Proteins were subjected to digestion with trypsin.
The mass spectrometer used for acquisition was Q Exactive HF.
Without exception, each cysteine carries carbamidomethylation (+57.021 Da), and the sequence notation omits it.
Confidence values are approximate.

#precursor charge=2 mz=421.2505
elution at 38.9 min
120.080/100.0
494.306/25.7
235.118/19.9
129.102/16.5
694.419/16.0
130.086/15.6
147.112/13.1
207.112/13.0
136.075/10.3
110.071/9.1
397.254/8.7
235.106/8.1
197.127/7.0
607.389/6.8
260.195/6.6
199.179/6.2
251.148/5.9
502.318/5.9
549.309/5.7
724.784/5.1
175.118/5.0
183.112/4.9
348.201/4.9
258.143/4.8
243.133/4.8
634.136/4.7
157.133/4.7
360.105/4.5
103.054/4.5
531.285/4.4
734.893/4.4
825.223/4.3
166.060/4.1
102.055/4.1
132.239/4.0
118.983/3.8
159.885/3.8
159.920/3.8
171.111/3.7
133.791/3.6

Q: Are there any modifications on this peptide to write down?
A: No reportable modification.

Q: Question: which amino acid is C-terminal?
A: Residue: lysine (K).

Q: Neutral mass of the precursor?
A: By the relation M = (m/z − 1.00728) × 2, M is 840.486 Da.

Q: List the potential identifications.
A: FSLPHLK, probability 99%

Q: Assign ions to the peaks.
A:
m/z 147.112: y1
m/z 260.195: y2
m/z 397.254: y3
m/z 494.306: y4
m/z 607.389: y5
m/z 694.419: y6
m/z 235.106: b2
m/z 129.102: y1-H2O
m/z 130.086: y1-NH3
m/z 207.112: a2
m/z 235.118: int PH
m/z 251.148: int HL
m/z 348.201: int LPH
m/z 110.071: H immonium
m/z 120.080: F immonium

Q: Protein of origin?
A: Lethal(2) giant larvae protein homolog 1-like isoform X1 (LOC116296285, A0A6P8I5D4, Actinia tenebrosa), residues 807 to 813.